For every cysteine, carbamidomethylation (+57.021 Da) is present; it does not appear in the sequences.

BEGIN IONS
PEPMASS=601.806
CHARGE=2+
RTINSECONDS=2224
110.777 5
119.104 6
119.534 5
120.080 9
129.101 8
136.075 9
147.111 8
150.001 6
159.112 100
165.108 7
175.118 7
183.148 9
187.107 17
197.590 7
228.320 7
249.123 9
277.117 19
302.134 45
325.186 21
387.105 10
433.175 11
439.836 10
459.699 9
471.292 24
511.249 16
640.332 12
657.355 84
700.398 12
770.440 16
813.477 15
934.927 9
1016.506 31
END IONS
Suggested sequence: SVDMLPLNADK (99%)
Monoisotopic mass: 1201.6013 Da
Matched intensity: 66%
Bond coverage: 5 of 10
Organism: Flavobacterium johnsoniae
Observed mass: 1201.597 Da
Order not fixed by the main ion series: S1-V2, P6-D10
Marked peaks:
129.101 → y1-H2O
147.111 → y1
159.112 → a2
187.107 → b2
302.134 → b3
325.186 → internal PLN
433.175 → b4
511.249 → internal PLNAD
640.332 → y6-NH3
657.355 → y6
770.440 → y7
1016.506 → y9

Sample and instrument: Derived from Flavobacterium johnsoniae UW101. Recorded for this sample: strain: UW101; extract: SDS-PAGE gel bands, trypsin digest. The sample was digested using trypsin. Mass spectrometer used: Orbitrap Fusion Lumos.